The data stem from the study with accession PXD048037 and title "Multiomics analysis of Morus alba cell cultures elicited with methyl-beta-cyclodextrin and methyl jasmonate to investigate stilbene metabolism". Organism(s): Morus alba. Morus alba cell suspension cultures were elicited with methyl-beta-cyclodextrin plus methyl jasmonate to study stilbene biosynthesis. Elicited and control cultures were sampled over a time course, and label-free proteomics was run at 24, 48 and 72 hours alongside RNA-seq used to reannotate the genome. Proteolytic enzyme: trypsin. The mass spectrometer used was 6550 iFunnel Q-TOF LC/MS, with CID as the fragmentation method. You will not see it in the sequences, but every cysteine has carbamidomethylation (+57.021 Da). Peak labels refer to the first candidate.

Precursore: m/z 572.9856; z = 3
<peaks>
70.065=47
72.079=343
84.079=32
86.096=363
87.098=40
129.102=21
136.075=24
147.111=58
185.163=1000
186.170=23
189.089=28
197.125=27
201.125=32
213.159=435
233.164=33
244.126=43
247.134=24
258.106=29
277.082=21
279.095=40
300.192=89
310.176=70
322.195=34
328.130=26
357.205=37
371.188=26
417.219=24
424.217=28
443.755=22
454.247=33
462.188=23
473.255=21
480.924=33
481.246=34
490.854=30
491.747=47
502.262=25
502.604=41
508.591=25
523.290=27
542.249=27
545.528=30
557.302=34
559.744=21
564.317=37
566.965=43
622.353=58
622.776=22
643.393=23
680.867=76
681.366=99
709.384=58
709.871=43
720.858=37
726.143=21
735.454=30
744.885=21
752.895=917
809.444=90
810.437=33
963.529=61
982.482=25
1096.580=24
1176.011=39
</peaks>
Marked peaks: immonium P at 70.065 | immonium V at 72.079 | immonium L/I at 86.096 | immonium L/I iso1 at 87.098 | y1-H2O at 129.102 | immonium Y at 136.075 | y1 at 147.111 | a2 at 185.163 | int. IS at 201.125 | b2 at 213.159 | b3 at 300.192 | y2 at 310.176 | y3 at 424.217 | y13^3 at 473.255 | b10^2 at 491.747 | y14^3 at 502.262 | y4 at 523.290 | y5 at 622.353 | y12^2 at 680.867 | y12^2 iso1 at 681.366 | y13^2 at 709.384 | y6 at 735.454 | y14^2 at 752.895 | y15^2 at 809.444 | y8 at 963.529
Plausible peptides:
#1 VISGPGDKPMIVVNYK 99%
PTMs: none
Elemental formula: C78H129N19O22S
Calculated mass: 1715.9280 Da
Precursor error: +4.0 ppm
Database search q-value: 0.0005